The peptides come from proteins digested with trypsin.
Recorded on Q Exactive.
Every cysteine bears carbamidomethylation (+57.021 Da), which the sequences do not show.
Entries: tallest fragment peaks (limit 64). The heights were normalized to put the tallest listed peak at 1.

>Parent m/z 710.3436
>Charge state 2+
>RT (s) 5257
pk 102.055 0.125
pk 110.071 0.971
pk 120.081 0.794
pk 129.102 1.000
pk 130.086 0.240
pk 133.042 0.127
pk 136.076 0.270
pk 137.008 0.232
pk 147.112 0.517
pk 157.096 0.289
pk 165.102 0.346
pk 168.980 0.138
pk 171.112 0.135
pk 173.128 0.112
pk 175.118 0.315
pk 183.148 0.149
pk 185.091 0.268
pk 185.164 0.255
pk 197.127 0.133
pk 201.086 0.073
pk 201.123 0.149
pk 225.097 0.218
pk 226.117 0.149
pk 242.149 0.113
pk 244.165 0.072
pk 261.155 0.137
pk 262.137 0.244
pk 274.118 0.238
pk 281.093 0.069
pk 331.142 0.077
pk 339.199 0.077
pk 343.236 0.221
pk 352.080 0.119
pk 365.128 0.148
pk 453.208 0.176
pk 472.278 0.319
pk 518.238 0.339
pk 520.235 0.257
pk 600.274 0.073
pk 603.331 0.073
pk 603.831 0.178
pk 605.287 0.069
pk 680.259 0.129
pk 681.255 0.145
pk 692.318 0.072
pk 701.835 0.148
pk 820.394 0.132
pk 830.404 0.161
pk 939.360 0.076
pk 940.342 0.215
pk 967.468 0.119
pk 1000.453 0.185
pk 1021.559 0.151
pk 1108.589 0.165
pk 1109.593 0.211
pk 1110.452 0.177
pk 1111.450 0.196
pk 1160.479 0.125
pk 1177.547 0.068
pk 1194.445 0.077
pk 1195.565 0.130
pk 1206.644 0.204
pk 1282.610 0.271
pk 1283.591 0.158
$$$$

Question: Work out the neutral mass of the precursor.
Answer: 1418.673 Da = 2 × (m/z − 1.00728).

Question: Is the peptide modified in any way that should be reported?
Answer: None to report.

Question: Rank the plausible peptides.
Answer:
1. HSDLFSSSSPLDK: almost certain, 99%

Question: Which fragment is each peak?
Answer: 110.07 (Imm-H), 120.08 (Imm-F), 129.10 (y1-H2O), 130.09 (y1-NH3), 147.11 (y1), 225.10 (b2), 262.14 (y2), 453.21 (b4), 472.28 (y4), 600.27 (b5), 820.39 (y8), 967.47 (y9), 1195.57 (y11), 1282.61 (y12)

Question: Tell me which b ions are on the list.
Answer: b2, b4 and b5.